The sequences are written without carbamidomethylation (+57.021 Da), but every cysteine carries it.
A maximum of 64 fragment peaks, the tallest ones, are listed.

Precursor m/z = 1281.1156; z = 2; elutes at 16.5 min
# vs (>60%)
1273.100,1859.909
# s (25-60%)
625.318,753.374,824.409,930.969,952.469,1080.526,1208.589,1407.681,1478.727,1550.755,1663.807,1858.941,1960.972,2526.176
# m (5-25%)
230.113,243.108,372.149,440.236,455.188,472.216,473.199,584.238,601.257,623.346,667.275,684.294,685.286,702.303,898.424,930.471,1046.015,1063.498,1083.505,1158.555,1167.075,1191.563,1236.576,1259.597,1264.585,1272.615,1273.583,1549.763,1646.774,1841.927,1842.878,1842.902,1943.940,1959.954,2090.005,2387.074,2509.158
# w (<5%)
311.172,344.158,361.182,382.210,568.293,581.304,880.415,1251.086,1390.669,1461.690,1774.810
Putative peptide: TQNQETPVNAAQAQQQAQGQQHR
Confidence in the match: very high
Next best: n/a
Mods: none; Molecular formula: C102H165N39O39; Calculated mass: 2560.2127 Da; Error: +1.5 ppm; Matched intensity: 73%; Bond coverage: 18 of 22; Protein: Trehalose-6-phosphate phosphatase (SMACR_07606, A0A8S9A197); Protein positions: 2-24; Species: Sordaria macrospora; Neutral mass: 2560.217 Da; Residues whose order the peaks leave open: T1-Q2, P7-V8, Q12-A13, Q21-H22
Peaks accounted for:
440.24	y3
568.29	y4
625.32	y5
753.37	y6
824.41	y7
952.47	y8
1080.53	y9
1208.59	y10
1407.68	y12
1478.73	y13
1549.76	y14
1663.81	y15
1859.91	y17
930.47	y17^2
1960.97	y18
2090.01	y19
230.11	b2
344.16	b3
472.22	b4
601.26	b5
702.30	b6
898.42	b8
1083.51	b10
2387.07	b22
1063.50	y9-NH3
1191.56	y10-NH3
1390.67	y12-NH3
1461.69	y13-NH3
1646.77	y15-NH3
1842.90	y17-NH3
1943.94	y18-NH3
455.19	b4-NH3
584.24	b5-NH3
684.29	b6-H2O
685.29	b6-NH3
880.42	b8-H2O
1264.59	b12-H2O
1272.62	p-NH3^2
243.11	internal QN
311.17	internal PVN
372.15	internal NQE
382.21	internal PVNA
473.20	internal NQET
581.30	internal PVNAAQ
1550.76	y14 iso1

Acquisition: Organism: Sordaria macrospora. Experimental condition: strain: R19027 (wild type); genotype: wild type; genome: PRJNA391581; material: mycelium; time: 7 days; medium: BMM liquid medium; method: trypsin digestion, pH 8. Protease used: trypsin.